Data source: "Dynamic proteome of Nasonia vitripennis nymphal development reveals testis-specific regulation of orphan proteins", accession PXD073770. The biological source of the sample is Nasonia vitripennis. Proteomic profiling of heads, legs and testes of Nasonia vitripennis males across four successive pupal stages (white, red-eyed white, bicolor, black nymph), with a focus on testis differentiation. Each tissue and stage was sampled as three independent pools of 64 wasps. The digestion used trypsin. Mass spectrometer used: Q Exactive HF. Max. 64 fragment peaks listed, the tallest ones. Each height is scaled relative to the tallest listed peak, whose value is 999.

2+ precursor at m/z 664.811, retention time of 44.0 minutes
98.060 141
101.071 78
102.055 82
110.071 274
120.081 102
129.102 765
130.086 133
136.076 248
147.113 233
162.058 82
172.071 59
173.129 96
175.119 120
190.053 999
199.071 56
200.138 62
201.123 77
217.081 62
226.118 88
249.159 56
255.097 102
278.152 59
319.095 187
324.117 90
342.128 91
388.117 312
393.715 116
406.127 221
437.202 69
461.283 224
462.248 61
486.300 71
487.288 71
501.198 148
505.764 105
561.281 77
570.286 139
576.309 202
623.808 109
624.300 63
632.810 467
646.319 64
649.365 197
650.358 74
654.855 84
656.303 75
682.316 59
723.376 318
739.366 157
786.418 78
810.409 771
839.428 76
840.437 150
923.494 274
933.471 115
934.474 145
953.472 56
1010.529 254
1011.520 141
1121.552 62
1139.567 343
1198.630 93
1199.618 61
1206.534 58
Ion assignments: 102.055: Imm-E | 120.081: Imm-F | 129.102: y1-H2O | 130.086: y1-NH3 | 147.113: y1 | 162.058: a1 | 173.129: int SL-CO | 190.053: b1 | 199.071: int ES-H2O | 201.123: int SL | 217.081: int ES | 255.097: b2-CH4SO | 319.095: b2 | 342.128: b3-CH4SO | 388.117: b3-H2O | 406.127: b3 | 461.283: y4 | 462.248: y8²⁺ | 501.198: b4-H2O | 505.764: y9²⁺ | 561.281: y10-H2O²⁺ | 570.286: y10²⁺ | 576.309: y5 | 632.810: p-CH4SO²⁺ | 656.303: p-NH3²⁺ | 723.376: y6 | 810.409: y7 | 923.494: y8 | 1010.529: y9 | 1121.552: y10-H2O | 1139.567: y10
Leading candidate: [Acetyl]-M[Oxidation]ESLSFDASRK
Match confidence: 99%
Modifications: acetylation on the N-terminus and oxidation on M1
Formula: C55H89N15O21S
Monoisotopic mass: 1327.6078 Da
Share of listed intensity explained: 68%
Bond coverage: 8 of 10
Order not fixed by the main ion series: A8-R10